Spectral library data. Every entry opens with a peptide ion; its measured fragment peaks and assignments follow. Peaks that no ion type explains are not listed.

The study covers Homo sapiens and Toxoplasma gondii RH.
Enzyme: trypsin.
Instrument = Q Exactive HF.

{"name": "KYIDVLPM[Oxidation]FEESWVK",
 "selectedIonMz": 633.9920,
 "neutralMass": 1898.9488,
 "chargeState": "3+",
 "mz": [120.081, 129.103, 136.076, 147.113, 159.092, 519.289, 520.281, 552.772, 584.770, 619.345, 648.344, 732.433, 759.367, 777.383, 924.448, 1007.486, 1071.483, 1104.535],
 "rel": [8, 8, 13, 8, 7, 16, 9, 16, 27, 48, 21, 81, 10, 34, 100, 32, 22, 41],
 "ann": ["imm. F", "y1-H2O+", "imm. Y", "y1+", "imm. W", "y4+", "b4+", "y9-CH4SO++", "y9++", "b5+", "y5+", "b6+", "y6-H2O+", "y6+", "y7+", "y8-CH4SO+", "y8+", "y9-CH4SO+"]}
Est. probability: 99%